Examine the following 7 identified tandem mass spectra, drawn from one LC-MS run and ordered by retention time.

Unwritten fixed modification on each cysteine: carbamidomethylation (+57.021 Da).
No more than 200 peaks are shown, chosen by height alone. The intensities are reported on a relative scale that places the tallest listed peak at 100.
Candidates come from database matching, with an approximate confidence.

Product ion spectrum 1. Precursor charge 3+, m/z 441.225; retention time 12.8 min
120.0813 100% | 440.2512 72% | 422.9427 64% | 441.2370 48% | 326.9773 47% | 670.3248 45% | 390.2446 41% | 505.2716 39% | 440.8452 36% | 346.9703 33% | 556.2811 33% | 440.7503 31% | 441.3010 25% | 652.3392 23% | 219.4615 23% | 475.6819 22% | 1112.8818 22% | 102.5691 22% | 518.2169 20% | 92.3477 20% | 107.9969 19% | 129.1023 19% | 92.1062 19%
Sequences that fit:
* RVEGNNFDSRK (90%)
Mods: none
Annotation: F immonium 120.0813, y1-H2O 129.1023, y3 390.2446, y4 505.2716, b5 556.2811, y5 652.3392, b6 670.3248

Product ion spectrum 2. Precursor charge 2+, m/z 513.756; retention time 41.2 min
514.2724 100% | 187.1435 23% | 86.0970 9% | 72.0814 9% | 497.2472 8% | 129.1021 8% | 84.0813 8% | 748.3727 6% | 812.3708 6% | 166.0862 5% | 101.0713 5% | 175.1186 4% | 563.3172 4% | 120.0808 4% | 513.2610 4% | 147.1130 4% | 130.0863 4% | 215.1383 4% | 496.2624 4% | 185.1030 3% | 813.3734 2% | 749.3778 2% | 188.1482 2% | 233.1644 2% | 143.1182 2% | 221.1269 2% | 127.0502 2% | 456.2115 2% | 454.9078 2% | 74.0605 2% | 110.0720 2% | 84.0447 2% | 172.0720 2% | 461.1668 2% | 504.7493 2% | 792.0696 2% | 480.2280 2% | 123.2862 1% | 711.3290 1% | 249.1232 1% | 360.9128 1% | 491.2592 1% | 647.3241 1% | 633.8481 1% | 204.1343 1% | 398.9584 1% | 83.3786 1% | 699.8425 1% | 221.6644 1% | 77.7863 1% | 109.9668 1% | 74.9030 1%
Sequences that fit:
* TITFM(ox)NQR (90%)
Mods: oxidation on M5
Annotation: a1 74.0605, Q-NH3 immonium 84.0447, L/I immonium 86.0970, Q immonium 101.0713, F immonium 120.0808, y1 175.1186, a2 187.1435, a2 iso1 188.1482, b2 215.1383, p-H2O 2+ 504.7493, y5-CH4SO 647.3241, y5 711.3290, y6-CH4SO 748.3727, y6-CH4SO iso1 749.3778, y6 812.3708, y6 iso1 813.3734

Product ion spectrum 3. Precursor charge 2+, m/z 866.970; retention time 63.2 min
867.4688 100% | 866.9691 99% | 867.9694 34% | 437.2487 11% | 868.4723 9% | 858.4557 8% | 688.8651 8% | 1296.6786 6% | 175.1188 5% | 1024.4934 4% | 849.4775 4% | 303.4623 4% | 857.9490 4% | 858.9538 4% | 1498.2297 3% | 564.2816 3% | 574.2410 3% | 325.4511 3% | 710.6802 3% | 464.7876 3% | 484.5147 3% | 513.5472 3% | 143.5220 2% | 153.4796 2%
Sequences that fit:
* KIDAANRDLALDYVR (90%)
Mods: none
Annotation: y1 175.1188, y3 437.2487, y12 2+ 688.8651, y7 849.4775, p-NH3 2+ 858.4557, p-NH3 2+ iso1 858.9538, p 2+ 866.9691, p 2+ iso1 867.4688, p 2+ iso2 867.9694, p 2+ iso3 868.4723, b12 1296.6786

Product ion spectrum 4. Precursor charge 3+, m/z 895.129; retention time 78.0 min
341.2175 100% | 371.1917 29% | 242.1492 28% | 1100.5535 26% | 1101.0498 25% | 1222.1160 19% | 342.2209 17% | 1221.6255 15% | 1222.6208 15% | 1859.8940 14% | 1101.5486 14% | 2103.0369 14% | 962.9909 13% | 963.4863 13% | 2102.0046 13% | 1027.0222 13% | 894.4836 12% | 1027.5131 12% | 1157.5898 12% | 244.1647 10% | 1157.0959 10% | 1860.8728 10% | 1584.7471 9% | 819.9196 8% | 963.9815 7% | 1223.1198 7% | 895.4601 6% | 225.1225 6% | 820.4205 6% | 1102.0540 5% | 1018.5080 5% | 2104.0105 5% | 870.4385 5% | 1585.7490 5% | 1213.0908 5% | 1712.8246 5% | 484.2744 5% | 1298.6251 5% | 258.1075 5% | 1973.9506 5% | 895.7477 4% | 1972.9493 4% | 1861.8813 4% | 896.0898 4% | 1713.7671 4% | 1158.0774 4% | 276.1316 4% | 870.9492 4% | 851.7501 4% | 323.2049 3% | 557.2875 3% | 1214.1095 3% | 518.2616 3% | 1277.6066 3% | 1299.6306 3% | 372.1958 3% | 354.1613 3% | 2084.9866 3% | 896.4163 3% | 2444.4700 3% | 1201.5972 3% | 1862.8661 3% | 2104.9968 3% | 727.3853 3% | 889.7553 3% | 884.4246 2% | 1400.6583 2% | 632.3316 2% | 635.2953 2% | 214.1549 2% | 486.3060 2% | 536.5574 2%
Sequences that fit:
* IQEIFQGQTPSRNNETLAVTDPPK (90%)
Mods: none
Annotation: a2 214.1549, b2-NH3 225.1225, b2 242.1492, y2 244.1647, internal QE 258.1075, internal FQ 276.1316, y3-H2O 323.2049, y3 341.2175, y3 iso1 342.2209, b3-NH3 354.1613, b3 371.1917, b3 iso1 372.1958, b4 484.2744, internal QEIF 518.2616, y5 557.2875, y7 727.3853, y15 2+ 819.9196, y15 2+ iso1 820.4205, y16 2+ 870.4385, y18 2+ 962.9909, y18 2+ iso1 963.4863, y18 2+ iso2 963.9815, y19-NH3 2+ 1018.5080, y19 2+ 1027.0222, y20 2+ 1100.5535, y20 2+ iso1 1101.0498, y20 2+ iso2 1101.5486, y20 2+ iso3 1102.0540, y21 2+ 1157.0959, y21 2+ iso1 1157.5898, y22-NH3 2+ 1213.0908, y22 2+ 1221.6255

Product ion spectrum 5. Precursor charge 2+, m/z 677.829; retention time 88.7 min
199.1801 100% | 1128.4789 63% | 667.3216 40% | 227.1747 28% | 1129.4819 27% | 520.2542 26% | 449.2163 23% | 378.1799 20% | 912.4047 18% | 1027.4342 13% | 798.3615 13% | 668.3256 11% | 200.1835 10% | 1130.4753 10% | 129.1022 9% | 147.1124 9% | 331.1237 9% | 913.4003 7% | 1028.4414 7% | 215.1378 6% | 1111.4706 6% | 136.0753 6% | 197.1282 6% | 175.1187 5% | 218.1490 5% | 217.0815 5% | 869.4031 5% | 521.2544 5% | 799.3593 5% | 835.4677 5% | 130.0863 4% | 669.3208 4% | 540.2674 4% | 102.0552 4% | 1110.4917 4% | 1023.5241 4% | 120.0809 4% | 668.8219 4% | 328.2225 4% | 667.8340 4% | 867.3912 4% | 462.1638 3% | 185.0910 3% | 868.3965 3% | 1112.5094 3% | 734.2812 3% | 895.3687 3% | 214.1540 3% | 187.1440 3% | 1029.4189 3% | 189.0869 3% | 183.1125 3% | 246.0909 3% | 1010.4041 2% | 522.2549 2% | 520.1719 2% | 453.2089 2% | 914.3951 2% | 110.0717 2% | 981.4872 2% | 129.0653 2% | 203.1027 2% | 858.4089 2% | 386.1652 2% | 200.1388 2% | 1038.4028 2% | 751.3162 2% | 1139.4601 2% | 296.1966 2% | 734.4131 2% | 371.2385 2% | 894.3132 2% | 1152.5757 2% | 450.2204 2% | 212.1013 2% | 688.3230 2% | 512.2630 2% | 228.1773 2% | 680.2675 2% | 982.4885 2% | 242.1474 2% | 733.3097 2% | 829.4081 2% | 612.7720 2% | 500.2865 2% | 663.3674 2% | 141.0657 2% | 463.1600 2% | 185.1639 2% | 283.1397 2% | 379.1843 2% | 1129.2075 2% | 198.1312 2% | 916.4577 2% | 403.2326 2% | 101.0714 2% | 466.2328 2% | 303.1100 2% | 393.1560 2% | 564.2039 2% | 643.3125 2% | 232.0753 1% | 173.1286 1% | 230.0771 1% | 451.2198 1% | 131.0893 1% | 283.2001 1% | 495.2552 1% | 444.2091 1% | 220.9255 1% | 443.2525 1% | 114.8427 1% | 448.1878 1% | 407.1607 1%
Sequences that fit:
* LITDNMFAACAK (99%)
Mods: only the fixed ones
Annotation: F immonium 120.0809, y1-H2O 129.1022, y1-NH3 130.0863, y1 147.1124, internal IT-CO 187.1440, internal TD-CO 189.0869, internal IT-H2O 197.1282, internal IT-H2O iso1 198.1312, a2 199.1801, y2-H2O 200.1388, a2 iso1 200.1835, internal IT 215.1378, internal TD 217.0815, y2 218.1490, b2 227.1747, b2 iso1 228.1773, internal DN 230.0771, internal AC 232.0753, internal NM 246.0909, internal AAC 303.1100, b3 328.2225, internal TDN 331.1237, y3 378.1799, y3 iso1 379.1843, internal NMF 393.1560, b4 443.2525, internal ITDN 444.2091, y8-NH3 2+ 448.1878, y4 449.2163, y4 iso1 450.2204, internal TDNM 462.1638, y5 520.2542, y5 iso1 521.2544, y5 iso2 522.2549, b5-NH3 540.2674, y11-NH3 2+ 612.7720, y6 667.3216, y6 iso1 668.3256, y7 798.3615, y7 iso1 799.3593, y8 912.4047, y8 iso1 913.4003, y9-NH3 1010.4041, y9 1027.4342, y9 iso1 1028.4414, y10 1128.4789, y10 iso1 1129.4819, y10 iso2 1130.4753
Further peaks fit a co-eluting peptide: TTEGMTAFIVER/2 at m/z 677.84, with y1 175.1187, b2 203.1027, y6 734.4131, y7 835.4677, y9 1023.5241, y10 1152.5757

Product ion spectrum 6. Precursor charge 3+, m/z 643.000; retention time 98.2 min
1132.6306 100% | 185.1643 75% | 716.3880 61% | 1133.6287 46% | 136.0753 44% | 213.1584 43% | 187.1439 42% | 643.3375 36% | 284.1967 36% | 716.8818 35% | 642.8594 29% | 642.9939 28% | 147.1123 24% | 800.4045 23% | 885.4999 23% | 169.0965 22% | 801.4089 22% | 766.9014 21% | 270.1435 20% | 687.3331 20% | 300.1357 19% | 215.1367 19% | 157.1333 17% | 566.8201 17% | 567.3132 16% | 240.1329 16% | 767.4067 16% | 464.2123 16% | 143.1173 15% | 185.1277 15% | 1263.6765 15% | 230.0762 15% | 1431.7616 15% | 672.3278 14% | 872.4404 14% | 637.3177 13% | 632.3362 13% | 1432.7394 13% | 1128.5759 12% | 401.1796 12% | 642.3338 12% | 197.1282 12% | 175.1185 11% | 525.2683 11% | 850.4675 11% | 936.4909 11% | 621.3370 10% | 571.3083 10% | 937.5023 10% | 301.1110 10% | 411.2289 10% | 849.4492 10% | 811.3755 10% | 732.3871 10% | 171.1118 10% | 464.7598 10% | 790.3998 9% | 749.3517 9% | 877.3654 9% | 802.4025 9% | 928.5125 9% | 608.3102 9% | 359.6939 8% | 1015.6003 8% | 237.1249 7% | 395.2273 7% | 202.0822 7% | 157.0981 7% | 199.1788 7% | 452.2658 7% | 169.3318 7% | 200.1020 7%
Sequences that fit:
* NDAQKELAEKLYETFK (99%)
Mods: none
Annotation: Y immonium 136.0753, y1 147.1123, a2 202.0822, b2 230.0762, b3 301.1110, y3 395.2273, y7 2+ 464.7598, y10 2+ 621.3370, p-NH3 3+ 637.3177, p 3+ 642.9939, y5 687.3331, y6 800.4045, y6 iso1 801.4089, y14 2+ 849.4492, y7 928.5125, y9 1128.5759
Further peaks fit a co-eluting peptide: IVAITPAMPVGSKLEGFAK/3 at m/z 643.70, with b2 213.1584, b3 284.1967, y11 1132.6306, y12 1263.6765, y14 1431.7616

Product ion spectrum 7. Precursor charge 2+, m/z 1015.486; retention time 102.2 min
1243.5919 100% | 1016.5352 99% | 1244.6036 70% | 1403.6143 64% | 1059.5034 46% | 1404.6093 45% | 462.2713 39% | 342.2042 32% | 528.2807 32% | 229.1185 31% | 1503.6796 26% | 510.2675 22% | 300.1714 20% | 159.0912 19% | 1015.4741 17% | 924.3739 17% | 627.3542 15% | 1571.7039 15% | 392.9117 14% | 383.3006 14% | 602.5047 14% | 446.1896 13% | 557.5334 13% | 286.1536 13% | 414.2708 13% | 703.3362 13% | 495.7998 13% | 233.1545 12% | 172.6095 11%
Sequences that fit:
* EVIWVCPSPENQEPAFK (90%)
Mods: only the fixed ones
Annotation: W immonium 159.0912, b2 229.1185, internal WV 286.1536, internal IW 300.1714, b3 342.2042, y4 462.2713, b4-H2O 510.2675, b4 528.2807, b5 627.3542, y9 1059.5034, y11 1243.5919, y11 iso1 1244.6036, y12 1403.6143, y12 iso1 1404.6093

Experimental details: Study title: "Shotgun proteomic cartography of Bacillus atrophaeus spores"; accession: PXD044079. Material from Bacillus atrophaeus ATCC 9372 was analysed. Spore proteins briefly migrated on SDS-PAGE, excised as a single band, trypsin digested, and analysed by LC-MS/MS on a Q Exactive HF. Recorded for this sample: strain: ATCC 9372; material: spores; extract: SDS-PAGE single band, trypsin digest. Cleavage enzyme: trypsin. The instrument used was Q Exactive HF.